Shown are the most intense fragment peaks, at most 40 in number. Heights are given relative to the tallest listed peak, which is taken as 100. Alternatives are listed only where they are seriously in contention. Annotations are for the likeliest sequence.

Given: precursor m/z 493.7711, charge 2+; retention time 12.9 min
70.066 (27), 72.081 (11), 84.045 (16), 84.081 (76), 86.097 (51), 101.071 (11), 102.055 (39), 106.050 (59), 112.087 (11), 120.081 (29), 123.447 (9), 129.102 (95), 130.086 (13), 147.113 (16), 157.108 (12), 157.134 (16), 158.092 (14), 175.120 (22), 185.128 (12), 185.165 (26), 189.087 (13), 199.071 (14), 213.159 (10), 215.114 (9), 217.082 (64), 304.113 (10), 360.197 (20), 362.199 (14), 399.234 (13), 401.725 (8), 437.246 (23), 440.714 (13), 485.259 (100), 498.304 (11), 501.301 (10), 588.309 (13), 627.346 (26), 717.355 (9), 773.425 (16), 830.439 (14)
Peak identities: 175.120 -> y1; 360.197 -> y3; 588.309 -> y5; 717.355 -> y6; 830.439 -> y7; 399.234 -> b3; 498.304 -> b4; 627.346 -> b5; 157.108 -> y1-H2O; 158.092 -> y1-NH3; 215.114 -> y2-NH3; 485.259 -> p-NH3(2+); 72.081 -> immonium V; 84.045 -> immonium E-H2O; 86.097 -> immonium L/I; 101.071 -> immonium Q; 102.055 -> immonium E; 112.087 -> immonium R-NH3
Matches:
* RLEVEQGR (confident)
Calculated mass: 985.5305 Da
Share of listed intensity explained: 41%
Bond coverage: 6 of 7
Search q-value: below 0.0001
Residues the ladder does not order: Q6-G7

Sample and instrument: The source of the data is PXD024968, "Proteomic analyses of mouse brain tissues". Species sampled: Mus musculus. Digestion protease: trypsin. Instrument: Q Exactive HF, HCD.